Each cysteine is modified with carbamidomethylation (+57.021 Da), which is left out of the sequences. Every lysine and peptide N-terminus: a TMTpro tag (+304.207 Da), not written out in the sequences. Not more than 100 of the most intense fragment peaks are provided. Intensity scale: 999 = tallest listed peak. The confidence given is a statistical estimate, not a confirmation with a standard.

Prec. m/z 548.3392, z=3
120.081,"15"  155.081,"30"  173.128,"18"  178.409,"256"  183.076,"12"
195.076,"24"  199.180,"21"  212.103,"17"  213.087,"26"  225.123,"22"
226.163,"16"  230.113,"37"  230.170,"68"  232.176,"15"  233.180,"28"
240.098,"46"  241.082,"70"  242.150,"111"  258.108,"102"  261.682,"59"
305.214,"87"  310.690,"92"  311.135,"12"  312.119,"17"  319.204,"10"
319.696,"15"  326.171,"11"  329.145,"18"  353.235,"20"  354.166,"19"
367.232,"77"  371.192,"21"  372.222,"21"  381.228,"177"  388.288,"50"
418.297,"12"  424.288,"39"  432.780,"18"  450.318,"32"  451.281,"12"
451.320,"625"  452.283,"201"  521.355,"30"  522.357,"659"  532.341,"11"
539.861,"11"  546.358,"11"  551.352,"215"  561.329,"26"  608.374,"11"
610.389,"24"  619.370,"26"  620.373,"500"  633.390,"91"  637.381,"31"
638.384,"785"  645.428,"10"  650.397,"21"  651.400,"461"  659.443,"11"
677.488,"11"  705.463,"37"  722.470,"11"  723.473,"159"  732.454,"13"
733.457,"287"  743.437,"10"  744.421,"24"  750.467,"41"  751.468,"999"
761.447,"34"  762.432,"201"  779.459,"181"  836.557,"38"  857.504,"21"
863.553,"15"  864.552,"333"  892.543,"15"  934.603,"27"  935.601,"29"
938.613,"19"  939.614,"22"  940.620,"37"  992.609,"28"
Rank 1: FVSLLQEAK
Est. probability: 99%
Lower-ranked matches: none found
Molecular formula: C64[13C]14H129N13[15N]4O20
Share of listed intensity explained: 81%
Backbone bonds with an ion: 8 of 8
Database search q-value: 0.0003
Measured neutral mass: 1641.996 Da
Peak annotations:
| m/z | ion |
|---|---|
| 751.468 | b_4 |
| 638.384 | b_3 |
| 522.357 | y_2 |
| 451.320 | y_1 |
| 620.373 | b_3-H2O |
| 651.400 | y_3 |
| 864.552 | b_5 |
| 733.457 | b_4-H2O |
| 551.352 | b_2 |
| 452.283 | b_1 |
| 762.432 | y_4-NH3 |
| 779.459 | y_4 |
| 381.228 | y_4-H2O(2+) |
| 723.473 | a_4 |
| 242.150 | int. LQ |
| 258.108 | int. QE |
| 633.390 | y_3-H2O |
| 305.214 | intact tag |
| 261.682 | y_2(2+) |
| 240.098 | int. QE-H2O |
| 424.288 | a_1 |
| 836.557 | a_5 |
| 230.113 | int. QE-CO |
| 761.447 | y_4-H2O |
| 992.609 | b_6 |
| 610.389 | a_3 |
| 371.192 | int. LQE |
| 329.145 | int. QEA |
| 226.163 | y_1(2+) |
| 892.543 | y_5 |
| 120.081 | immonium F |
| 311.135 | int. QEA-H2O |

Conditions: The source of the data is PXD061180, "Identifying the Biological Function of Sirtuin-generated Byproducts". In terms of species, the sample is from Homo sapiens. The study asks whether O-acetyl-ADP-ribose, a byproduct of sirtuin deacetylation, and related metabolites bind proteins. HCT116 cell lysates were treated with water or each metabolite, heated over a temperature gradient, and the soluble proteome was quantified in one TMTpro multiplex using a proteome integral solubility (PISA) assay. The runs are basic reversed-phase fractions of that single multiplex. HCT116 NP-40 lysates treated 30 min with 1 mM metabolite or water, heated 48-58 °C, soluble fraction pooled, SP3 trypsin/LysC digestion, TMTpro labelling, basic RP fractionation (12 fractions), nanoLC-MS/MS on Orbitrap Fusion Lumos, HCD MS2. Digestion was done with trypsin. The mass spectrometer used was Orbitrap Fusion Lumos, with HCD as the fragmentation method.